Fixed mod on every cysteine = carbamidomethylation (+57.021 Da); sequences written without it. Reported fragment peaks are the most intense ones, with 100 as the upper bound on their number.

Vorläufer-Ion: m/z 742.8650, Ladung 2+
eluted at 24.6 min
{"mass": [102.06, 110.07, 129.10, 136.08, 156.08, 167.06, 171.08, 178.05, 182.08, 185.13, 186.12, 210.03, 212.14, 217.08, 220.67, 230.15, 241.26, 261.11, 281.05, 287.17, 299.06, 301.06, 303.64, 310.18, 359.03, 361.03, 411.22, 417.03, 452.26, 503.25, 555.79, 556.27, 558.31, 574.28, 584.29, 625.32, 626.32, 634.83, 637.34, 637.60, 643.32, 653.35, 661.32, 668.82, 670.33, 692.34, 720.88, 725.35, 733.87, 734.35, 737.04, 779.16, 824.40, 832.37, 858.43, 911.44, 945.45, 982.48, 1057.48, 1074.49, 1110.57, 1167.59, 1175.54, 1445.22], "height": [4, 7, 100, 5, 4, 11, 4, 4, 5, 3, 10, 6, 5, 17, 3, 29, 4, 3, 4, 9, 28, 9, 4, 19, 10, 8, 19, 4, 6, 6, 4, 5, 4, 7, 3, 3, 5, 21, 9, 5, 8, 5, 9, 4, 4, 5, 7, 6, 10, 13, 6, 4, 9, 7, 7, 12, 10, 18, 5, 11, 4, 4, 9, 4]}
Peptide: TDTGKASGNLETKY 0.99
Calculated monoisotopic mass: 1483.7155 Da | Share of listed intensity explained: 52% | Cleavages seen: 12 of 13 | Protein: Non-selective voltage-gated ion channel VDAC3 (VDAC3, Q9Y277) | Measured neutral mass: 1483.715 Da
Peak identities: 102.06 = Imm-E, 136.08 = Imm-Y, 182.08 = y1, 186.12 = int. GK, 212.14 = int. TK-H2O, 217.08 = b2, 230.15 = int. TK, 287.17 = int. TGK, 310.18 = y2, 411.22 = y3, 503.25 = b5, 555.79 = y10++, 556.27 = b6-H2O, 574.28 = b6, 584.29 = y11++, 626.32 = y12-NH3++, 634.83 = y12++, 643.32 = b13-H2O++, 653.35 = y5, 661.32 = b7, 692.34 = y13++, 733.87 = precursor-H2O++, 734.35 = precursor-NH3++, 824.40 = y7, 832.37 = b9, 911.44 = y8, 945.45 = b10, 982.48 = y9, 1057.48 = b11-NH3, 1074.49 = b11, 1110.57 = y10, 1167.59 = y11, 1175.54 = b12

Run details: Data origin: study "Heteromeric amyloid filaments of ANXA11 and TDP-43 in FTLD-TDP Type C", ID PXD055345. Sampled organism(s): Homo sapiens. The sample: material: prefrontal cortex, sarkosyl-insoluble filament extract; clinical group: FTLD-TDP type C; extract: sarkosyl-insoluble, chymotrypsin digest; fraction: 3. Enzyme: chymotrypsin. The instrument in this experiment was Q Exactive Plus; ions were fragmented by HCD.